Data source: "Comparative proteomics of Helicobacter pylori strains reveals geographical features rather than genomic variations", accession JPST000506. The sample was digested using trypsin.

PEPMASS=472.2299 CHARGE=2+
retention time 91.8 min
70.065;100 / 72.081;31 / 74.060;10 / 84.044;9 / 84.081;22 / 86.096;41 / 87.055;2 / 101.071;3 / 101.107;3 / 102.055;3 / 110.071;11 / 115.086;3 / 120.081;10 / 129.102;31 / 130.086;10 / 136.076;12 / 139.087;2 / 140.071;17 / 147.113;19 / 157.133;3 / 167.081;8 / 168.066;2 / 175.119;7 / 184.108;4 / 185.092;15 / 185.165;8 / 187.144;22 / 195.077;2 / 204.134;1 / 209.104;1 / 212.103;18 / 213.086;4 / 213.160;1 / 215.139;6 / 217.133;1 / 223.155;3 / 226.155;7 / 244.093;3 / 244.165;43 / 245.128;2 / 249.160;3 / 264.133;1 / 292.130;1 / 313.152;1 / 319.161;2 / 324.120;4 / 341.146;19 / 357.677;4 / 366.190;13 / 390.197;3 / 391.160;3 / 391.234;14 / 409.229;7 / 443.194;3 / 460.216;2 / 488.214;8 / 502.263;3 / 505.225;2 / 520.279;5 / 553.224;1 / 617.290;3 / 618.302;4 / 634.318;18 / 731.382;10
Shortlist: {"(-17.03)-QTPNEFPK": "almost certain"}
Precursor error: +0.6 ppm | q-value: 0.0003 | Species: Helicobacter pylori | Order not shown by the fragments: Q1-T2
Labelled peaks: {"imm. P": 70.07, "imm. T": 74.06, "a1": 84.04, "imm. K-NH3": 84.08, "imm. N": 87.06, "imm. Q": 101.07, "imm. K": 101.11, "imm. E": 102.06, "imm. F": 120.08, "y1-H2O": 129.10, "y1-NH3": 130.09, "y1": 147.11, "int PN-CO": 184.11, "a2": 185.09, "b2-H2O": 195.08, "int PN": 212.10, "b2": 213.09, "int FP-CO": 217.13, "y2-H2O": 226.16, "int NE": 244.09, "y2": 244.17, "int FP": 245.13, "b3-H2O": 292.13, "int TPN": 313.15, "int PNE": 341.15, "y6-NH3^2": 357.68, "y6^2": 366.19, "int NEF": 391.16, "y3": 391.23, "int PNEF": 488.21, "y4-H2O": 502.26, "y4": 520.28, "b5": 553.22, "y5-NH3": 617.29, "y5": 634.32}